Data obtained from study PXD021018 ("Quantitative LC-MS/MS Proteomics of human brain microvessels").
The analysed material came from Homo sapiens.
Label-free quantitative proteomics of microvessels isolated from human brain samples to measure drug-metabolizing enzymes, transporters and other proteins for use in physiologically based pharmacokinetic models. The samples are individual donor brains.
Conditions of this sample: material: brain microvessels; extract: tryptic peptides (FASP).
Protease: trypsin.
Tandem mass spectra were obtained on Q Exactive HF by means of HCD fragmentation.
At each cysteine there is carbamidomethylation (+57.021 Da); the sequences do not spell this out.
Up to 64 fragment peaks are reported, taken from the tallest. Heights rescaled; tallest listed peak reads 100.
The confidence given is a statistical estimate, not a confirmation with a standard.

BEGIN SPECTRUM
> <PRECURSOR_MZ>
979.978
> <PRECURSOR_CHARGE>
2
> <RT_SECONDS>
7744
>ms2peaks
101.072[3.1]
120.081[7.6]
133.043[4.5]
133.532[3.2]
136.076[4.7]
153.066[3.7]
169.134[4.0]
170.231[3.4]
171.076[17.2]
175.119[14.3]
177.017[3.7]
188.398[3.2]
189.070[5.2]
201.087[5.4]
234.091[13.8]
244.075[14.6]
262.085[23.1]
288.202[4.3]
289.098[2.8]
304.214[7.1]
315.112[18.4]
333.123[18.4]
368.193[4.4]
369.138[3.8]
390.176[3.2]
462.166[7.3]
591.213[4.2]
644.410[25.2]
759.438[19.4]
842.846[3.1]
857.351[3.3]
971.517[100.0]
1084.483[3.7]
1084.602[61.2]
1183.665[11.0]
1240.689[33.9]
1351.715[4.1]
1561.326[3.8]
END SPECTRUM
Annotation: 175.119 [y1], 288.202 [y2], 644.410 [y6], 759.438 [y7], 971.517 [y9], 1084.602 [y10], 1183.665 [y11], 1240.689 [y12], 262.085 [b2], 333.123 [b3], 462.166 [b4], 591.213 [b5], 1351.715 [y13-17], 244.075 [b2-18], 315.112 [b3-18], 857.351 [b8-18], 133.043 [a1], 234.091 [a2], 201.087 [AE internal], 101.072 [immonium Q]
Proposed peptides:
1) CTAEEQGVLPDDLSGVIR 0.99
Modifications: only the fixed ones; Bonds covered: 12 of 17; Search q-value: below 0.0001; Source protein: Guanine nucleotide-binding protein G(i) subunit alpha-2 (GNAI2, P04899); Precursor neutral mass: 1957.941 Da; Specificity: one end was not made by the enzyme; Order not shown by the fragments: C1-T2, P10-D11, L13-V16